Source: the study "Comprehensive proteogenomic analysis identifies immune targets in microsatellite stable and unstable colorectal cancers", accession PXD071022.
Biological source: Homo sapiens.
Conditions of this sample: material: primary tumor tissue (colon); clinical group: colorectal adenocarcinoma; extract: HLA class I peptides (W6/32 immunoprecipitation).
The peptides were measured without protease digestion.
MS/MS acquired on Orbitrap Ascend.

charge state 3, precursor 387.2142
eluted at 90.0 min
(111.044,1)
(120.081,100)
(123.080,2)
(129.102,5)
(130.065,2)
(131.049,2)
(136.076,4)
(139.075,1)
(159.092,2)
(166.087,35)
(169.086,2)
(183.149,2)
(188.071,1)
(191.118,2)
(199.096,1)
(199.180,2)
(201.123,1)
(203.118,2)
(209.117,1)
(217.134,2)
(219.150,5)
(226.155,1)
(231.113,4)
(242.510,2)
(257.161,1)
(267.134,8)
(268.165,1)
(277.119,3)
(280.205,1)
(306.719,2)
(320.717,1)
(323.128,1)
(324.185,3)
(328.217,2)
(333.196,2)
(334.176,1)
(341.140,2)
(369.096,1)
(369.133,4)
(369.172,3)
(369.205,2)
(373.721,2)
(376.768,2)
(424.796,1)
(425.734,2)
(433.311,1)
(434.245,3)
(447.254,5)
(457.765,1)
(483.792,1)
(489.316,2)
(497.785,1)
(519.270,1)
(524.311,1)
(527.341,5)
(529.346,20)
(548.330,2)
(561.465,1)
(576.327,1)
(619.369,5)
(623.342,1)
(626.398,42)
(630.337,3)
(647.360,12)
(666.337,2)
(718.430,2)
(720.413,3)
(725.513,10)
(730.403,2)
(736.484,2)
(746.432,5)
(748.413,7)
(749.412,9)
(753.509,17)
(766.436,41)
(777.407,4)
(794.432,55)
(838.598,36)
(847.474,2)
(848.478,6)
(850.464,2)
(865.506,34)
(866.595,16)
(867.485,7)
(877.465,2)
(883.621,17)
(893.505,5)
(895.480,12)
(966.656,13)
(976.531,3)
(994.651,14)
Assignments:
* 166.09 = y1 +F
* 267.13 = y2 +T
* 576.33 = b5
* 647.36 = b6 +A
* 324.19 = b6++
* 794.43 = b7 +F
* 893.51 = b8 +V
* 447.25 = b8++
* 630.34 = b6-NH3
* 777.41 = b7-NH3
* 976.53 = b9-H2O
* 548.33 = a5
* 619.37 = a6
* 766.44 = a7
* 865.51 = a8
* 120.08 = imm(F)
Rank 1: KSRGFAFVTF
Match probability: 0.99
Mods: none; Molecular formula: C56H82N14O13; Monoisotopic mass: 1158.6186 Da; Error: +1.9 ppm; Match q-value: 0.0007; Precursor neutral mass: 1158.621 Da; Stretches of unproven order: K1-F5
Another precursor seems to contribute: IRTRLLLQF (3+), giving b4 527.34, b6 753.51, b7 866.60, b8 994.65